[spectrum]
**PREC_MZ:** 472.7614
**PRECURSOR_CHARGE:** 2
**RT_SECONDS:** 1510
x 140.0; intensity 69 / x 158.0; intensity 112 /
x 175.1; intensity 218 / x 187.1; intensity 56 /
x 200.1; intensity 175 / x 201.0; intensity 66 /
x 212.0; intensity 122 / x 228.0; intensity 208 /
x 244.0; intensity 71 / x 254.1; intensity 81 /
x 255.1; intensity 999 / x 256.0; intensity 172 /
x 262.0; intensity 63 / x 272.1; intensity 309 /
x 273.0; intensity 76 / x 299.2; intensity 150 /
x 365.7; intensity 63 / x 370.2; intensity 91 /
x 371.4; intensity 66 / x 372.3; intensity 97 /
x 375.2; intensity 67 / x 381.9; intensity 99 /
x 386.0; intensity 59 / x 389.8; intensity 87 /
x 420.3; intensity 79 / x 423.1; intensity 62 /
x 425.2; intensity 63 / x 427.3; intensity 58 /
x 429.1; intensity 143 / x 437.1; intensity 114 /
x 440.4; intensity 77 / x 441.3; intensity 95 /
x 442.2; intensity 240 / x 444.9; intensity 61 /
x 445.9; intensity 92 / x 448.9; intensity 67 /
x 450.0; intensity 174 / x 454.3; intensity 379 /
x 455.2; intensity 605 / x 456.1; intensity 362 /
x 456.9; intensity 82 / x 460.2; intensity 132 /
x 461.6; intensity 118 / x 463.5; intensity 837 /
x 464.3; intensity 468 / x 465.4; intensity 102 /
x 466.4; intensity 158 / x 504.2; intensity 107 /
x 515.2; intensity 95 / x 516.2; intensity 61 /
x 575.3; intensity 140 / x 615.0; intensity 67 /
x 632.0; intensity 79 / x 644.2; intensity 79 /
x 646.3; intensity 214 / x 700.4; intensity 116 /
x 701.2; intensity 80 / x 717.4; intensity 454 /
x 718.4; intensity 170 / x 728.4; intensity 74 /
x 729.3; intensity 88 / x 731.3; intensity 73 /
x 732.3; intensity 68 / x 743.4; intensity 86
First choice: NLAAAETVR (prob. 0.99)
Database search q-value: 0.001 | Order taken from the database: N1-L2, T7-V8
What each peak is: 158.0 y1-17; 175.1 y1; 200.1 a2; 228.0 b2; 299.2 b3; 370.2 b4; 375.2 y3; 441.3 b5; 463.5 prec-18^2+; 504.2 y4; 575.3 y5; 646.3 y6; 717.4 y7; 718.4 y7 13C

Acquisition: The digest was prepared with trypsin. Fragmentation type: CID. MS2 resolution: low (0.5 m/z tolerance).